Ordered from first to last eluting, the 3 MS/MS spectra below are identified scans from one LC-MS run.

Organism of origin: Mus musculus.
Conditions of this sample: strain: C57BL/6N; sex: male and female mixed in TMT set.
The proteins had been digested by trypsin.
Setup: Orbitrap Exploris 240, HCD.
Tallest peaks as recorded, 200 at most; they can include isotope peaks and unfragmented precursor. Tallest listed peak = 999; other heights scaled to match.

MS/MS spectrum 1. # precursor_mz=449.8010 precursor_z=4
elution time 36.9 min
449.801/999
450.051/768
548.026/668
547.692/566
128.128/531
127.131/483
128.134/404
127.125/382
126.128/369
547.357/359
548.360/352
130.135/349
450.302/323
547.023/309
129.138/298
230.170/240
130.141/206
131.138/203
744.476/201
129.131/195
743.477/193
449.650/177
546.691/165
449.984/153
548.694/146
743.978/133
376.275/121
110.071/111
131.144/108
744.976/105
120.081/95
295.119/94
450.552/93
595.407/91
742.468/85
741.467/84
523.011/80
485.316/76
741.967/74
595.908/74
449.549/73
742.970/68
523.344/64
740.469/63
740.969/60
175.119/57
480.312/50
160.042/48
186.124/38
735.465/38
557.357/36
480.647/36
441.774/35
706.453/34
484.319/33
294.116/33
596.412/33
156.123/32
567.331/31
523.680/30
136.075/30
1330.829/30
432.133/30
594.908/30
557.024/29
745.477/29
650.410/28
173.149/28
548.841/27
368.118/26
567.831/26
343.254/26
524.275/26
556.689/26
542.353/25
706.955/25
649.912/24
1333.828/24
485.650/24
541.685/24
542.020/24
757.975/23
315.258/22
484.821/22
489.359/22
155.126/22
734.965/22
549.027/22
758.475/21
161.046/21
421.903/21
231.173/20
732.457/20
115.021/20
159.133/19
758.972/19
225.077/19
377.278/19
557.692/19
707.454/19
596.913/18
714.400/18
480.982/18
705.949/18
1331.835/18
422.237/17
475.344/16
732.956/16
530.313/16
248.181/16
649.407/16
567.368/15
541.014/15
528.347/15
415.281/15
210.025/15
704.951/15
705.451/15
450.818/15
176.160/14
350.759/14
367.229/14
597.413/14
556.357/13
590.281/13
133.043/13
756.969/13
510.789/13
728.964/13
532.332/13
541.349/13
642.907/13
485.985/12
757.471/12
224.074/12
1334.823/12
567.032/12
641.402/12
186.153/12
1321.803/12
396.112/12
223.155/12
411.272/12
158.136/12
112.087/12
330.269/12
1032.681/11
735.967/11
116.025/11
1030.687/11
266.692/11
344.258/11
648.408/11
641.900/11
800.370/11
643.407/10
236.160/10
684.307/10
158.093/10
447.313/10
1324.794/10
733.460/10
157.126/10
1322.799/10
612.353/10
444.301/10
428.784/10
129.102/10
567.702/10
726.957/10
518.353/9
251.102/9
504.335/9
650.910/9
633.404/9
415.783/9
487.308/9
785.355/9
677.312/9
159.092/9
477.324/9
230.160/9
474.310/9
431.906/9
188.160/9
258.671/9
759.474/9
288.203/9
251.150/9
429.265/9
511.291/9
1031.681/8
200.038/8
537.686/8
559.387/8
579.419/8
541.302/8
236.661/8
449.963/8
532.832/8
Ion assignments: 120.081 [imm F] | 126.128 [tag reporter] | 127.125 [tag reporter] | 127.131 [tag reporter] | 128.128 [tag reporter] | 128.134 [tag reporter] | 129.131 [tag reporter] | 129.138 [tag reporter] | 130.135 [tag reporter] | 130.141 [tag reporter] | 131.138 [tag reporter] | 131.144 [tag reporter] | 230.170 [tag ion] | 231.173 [tag ion iso1] | 315.258 [a1] | 343.254 [b1] | 344.258 [b1 iso1] | 350.759 [b2^2] | 376.275 [y1] | 377.278 [y1 iso1] | 415.281 [b3^2] | 415.783 [b3^2 iso1] | 449.801 [parent^4] | 450.051 [parent^4 iso1] | 450.302 [parent^4 iso2] | 450.552 [parent^4 iso3] | 474.310 [b6^3] | 484.319 [y4^2] | 484.821 [y4^2 iso1] | 485.316 [y6^3] | 485.650 [y6^3 iso1] | 485.985 [y6^3 iso2] | 532.332 [b5^2] | 532.832 [b5^2 iso1] | 548.841 [y5^2]
Best hit: [TMT6plex]-IK[TMT6plex]ESFK[TMT6plex]K[TMT6plex] - highly likely
Mods: a TMT 6/10/11-plex tag on the N-terminus, a TMT 6/10/11-plex tag on K2, a TMT 6/10/11-plex tag on K6 and a TMT 6/10/11-plex tag on K7
Bonds covered: 5 of 6
From protein: Peroxisomal trans-2-enoyl-CoA reductase (Pecr, Q99MZ7)

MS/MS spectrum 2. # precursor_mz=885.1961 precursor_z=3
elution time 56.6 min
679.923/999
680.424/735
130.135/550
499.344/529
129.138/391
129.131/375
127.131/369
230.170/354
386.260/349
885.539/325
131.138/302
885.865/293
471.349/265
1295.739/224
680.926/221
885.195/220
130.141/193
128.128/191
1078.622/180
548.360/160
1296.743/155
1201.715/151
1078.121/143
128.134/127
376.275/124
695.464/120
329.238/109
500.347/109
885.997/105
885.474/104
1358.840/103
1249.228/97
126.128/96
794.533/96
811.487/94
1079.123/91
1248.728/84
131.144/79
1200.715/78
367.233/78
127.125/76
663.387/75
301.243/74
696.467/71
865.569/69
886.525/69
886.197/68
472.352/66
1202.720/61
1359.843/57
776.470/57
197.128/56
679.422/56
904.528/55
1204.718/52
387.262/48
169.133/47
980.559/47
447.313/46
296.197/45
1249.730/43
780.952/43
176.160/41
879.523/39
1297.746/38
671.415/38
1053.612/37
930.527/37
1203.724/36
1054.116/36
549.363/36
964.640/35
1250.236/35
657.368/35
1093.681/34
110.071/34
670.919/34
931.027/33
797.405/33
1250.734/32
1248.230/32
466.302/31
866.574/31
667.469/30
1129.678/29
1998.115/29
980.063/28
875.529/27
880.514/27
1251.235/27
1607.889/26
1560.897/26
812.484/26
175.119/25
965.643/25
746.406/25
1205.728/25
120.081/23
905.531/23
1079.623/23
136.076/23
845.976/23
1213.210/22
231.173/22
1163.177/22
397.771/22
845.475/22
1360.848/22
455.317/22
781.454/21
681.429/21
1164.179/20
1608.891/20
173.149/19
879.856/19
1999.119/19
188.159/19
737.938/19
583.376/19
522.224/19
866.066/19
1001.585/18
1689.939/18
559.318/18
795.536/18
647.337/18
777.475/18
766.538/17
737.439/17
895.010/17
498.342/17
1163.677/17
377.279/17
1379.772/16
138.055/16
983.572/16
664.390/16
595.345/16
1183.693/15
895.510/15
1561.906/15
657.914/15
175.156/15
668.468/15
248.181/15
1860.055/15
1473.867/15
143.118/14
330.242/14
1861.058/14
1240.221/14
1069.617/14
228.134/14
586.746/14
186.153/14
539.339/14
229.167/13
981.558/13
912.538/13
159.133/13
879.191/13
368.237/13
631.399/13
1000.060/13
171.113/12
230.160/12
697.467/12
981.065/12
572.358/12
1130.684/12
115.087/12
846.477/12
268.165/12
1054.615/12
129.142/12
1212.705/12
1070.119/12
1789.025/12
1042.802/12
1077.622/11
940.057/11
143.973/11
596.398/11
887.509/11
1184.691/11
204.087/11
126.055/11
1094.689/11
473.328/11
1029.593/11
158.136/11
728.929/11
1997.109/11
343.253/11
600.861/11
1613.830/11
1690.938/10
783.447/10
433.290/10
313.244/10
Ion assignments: 126.128 [tag reporter] | 127.125 [tag reporter] | 127.131 [tag reporter] | 128.128 [tag reporter] | 128.134 [tag reporter] | 129.131 [tag reporter] | 129.138 [tag reporter] | 129.142 [tag reporter] | 130.135 [tag reporter] | 130.141 [tag reporter] | 131.138 [tag reporter] | 131.144 [tag reporter] | 143.118 [int(GI-CO)] | 169.133 [int(PV-CO)] | 171.113 [int(GI)] | 197.128 [int(PV)] | 230.170 [tag ion] | 231.173 [tag ion iso1] | 268.165 [int(GIP)] | 296.197 [int(PVV)] | 301.243 [a1] | 329.238 [b1] | 330.242 [b1 iso1] | 367.233 [int(GIPV)] | 368.237 [int(GIPV) iso1] | 376.275 [y1] | 377.279 [y1 iso1] | 386.260 [b2] | 387.262 [b2 iso1] | 447.313 [y2] | 455.317 [int(PK[TMT6plex])] | 466.302 [int(PVVAV)] | 471.349 [a3] | 472.352 [a3 iso1] | 499.344 [b3] | 500.347 [b3 iso1] | 548.360 [y3] | 549.363 [y3 iso1] | 583.376 [int(PK[TMT6plex]Q)] | 595.345 [int(PVVAVE)] | 596.398 [b4] | 631.399 [y7^2] | 663.387 [y4] | 664.390 [y4 iso1] | 667.469 [a5] | 668.468 [a5 iso1] | 670.919 [y8-H2O^2] | 671.415 [y8-NH3^2] | 679.923 [y8^2] | 680.424 [y8^2 iso1] | 680.926 [y8^2 iso2] | 681.429 [y8^2 iso3] | 695.464 [b5] | 696.467 [b5 iso1] | 697.467 [b5 iso2] | 728.929 [y9-NH3^2] | 737.439 [y9^2] | 737.938 [y9^2 iso1] | 766.538 [a6] | 776.470 [y5] | 777.475 [y5 iso1] | 780.952 [y10^2] | 781.454 [y10^2 iso1] | 794.533 [b6] | 795.536 [b6 iso1] | 811.487 [int(PK[TMT6plex]QLD)] | 812.484 [int(PK[TMT6plex]QLD) iso1] | 845.475 [y11^2] | 845.976 [y11^2 iso1] | 846.477 [y11^2 iso2] | 865.569 [b7] | 866.574 [b7 iso1] | 875.529 [b13^2] | 879.191 [parent-H2O^3] | 879.523 [parent-NH3^3] | 879.856 [parent-NH3^3 iso1] | 885.195 [parent^3] | 887.509 [y6-NH3] | 895.010 [y12^2] | 895.510 [y12^2 iso1] | 904.528 [y6] | 905.531 [y6 iso1] | 912.538 [int(PK[TMT6plex]QLDT)] | 930.527 [y13^2] | 931.027 [y13^2 iso1] | 964.640 [b8] | 965.643 [b8 iso1] | 980.063 [y14^2] | 980.559 [y14^2 iso1] | 981.065 [y14^2 iso2] | 981.558 [y14^2 iso3] | 1029.593 [y15^2] | 1053.612 [b16^2] | 1054.116 [b16^2 iso1] | 1054.615 [b16^2 iso2] | 1069.617 [y16-NH3^2] | 1070.119 [y16-NH3^2 iso1] | 1078.121 [y16^2] | 1078.622 [y16^2 iso1] | 1079.123 [y16^2 iso2] | 1079.623 [y16^2 iso3] | 1093.681 [b9] | 1094.689 [b9 iso1] | 1163.177 [y18^2] | 1163.677 [y18^2 iso1] | 1164.179 [y18^2 iso2] | 1295.739 [b11] | 1296.743 [b11 iso1] | 1297.746 [b11 iso2] | 1358.840 [y8] | 1359.843 [y8 iso1] | 1360.848 [y8 iso2] | 1473.867 [y9] | 1560.897 [y10] | 1561.906 [y10 iso1] | 1689.939 [y11] | 1690.938 [y11 iso1] | 1860.055 [y13] | 1861.058 [y13 iso1]
Best hit: [TMT6plex]-VGIPVVAVESDPK[TMT6plex]QLDTAK[TMT6plex] - almost certain
Mods: a TMT 6/10/11-plex tag on the N-terminus, a TMT 6/10/11-plex tag on K13 and a TMT 6/10/11-plex tag on K19
Bonds covered: 18 of 18
From protein: Peroxisomal bifunctional enzyme (Ehhadh, Q9DBM2)

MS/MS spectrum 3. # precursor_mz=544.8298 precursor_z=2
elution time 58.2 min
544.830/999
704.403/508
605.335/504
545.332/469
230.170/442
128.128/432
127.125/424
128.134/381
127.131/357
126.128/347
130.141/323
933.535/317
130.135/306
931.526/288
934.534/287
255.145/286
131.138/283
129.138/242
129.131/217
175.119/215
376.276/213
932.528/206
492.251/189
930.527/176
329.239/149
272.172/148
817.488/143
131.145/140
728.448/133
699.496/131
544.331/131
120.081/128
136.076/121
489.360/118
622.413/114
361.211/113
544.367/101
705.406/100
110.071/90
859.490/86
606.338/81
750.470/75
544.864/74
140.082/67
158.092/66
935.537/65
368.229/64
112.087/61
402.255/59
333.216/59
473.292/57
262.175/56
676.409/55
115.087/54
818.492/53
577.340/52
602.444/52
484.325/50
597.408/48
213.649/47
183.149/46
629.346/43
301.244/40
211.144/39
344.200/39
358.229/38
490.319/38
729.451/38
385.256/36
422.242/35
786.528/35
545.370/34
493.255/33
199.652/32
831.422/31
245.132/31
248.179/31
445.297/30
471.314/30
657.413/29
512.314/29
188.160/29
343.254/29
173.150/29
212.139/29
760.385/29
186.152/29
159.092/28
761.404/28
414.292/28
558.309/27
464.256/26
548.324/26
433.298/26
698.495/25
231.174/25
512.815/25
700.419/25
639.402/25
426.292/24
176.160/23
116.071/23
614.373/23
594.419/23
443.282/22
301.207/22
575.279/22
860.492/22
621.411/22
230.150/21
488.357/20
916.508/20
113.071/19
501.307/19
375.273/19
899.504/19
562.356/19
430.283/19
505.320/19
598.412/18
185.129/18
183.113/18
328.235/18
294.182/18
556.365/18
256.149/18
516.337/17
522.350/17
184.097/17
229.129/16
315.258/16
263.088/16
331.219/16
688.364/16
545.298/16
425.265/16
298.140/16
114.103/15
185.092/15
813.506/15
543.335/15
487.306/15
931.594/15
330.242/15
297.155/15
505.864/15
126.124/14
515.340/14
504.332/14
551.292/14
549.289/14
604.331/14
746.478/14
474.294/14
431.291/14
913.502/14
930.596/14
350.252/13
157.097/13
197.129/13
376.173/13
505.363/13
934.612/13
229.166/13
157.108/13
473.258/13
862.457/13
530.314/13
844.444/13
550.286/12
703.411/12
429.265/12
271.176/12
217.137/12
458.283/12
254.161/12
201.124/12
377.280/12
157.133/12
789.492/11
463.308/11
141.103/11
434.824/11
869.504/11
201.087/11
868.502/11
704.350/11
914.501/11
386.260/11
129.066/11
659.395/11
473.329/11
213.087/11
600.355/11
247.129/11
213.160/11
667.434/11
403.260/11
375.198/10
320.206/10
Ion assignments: 112.087 [imm R-NH3] | 126.124 [tag reporter] | 126.128 [tag reporter] | 127.125 [tag reporter] | 127.131 [tag reporter] | 128.128 [tag reporter] | 128.134 [tag reporter] | 129.131 [tag reporter] | 129.138 [tag reporter] | 130.135 [tag reporter] | 130.141 [tag reporter] | 131.138 [tag reporter] | 131.145 [tag reporter] | 157.108 [y1-H2O] | 158.092 [y1-NH3] | 175.119 [y1] | 230.170 [tag ion] | 231.174 [tag ion iso1] | 254.161 [y2-H2O] | 255.145 [y2-NH3] | 256.149 [y2-NH3 iso1] | 272.172 [y2] | 333.216 [a1] | 344.200 [int(MLV)] | 361.211 [b1] | 368.229 [y3-NH3] | 385.256 [y3] | 386.260 [y3 iso1] | 464.256 [a2] | 484.325 [y4] | 492.251 [b2] | 493.255 [b2 iso1] | 544.830 [parent^2] | 545.332 [parent^2 iso1] | 577.340 [a3] | 597.408 [y5] | 598.412 [y5 iso1] | 605.335 [b3] | 606.338 [b3 iso1] | 676.409 [a4] | 704.403 [b4] | 705.406 [b4 iso1] | 728.448 [y6] | 729.451 [y6 iso1] | 789.492 [a5] | 817.488 [b5] | 818.492 [b5 iso1]
Best hit: [TMT6plex]-MMLVLPR - almost certain
Mods: a TMT 6/10/11-plex tag on the N-terminus
Bonds covered: 6 of 6
From protein: Acyl-coenzyme A synthetase ACSM5, mitochondrial (Acsm5, Q8BGA8)
Probably mixed in: [TMT6plex]-VPPVQVSPLIK[TMT6plex], 3+, precursor 545.69. Ions: 376.276 [y1] | 426.292 [b2] | 489.360 [y2] | 602.444 [y3] | 622.413 [b4] | 699.496 [y4] | 750.470 [b5] | 786.528 [y5]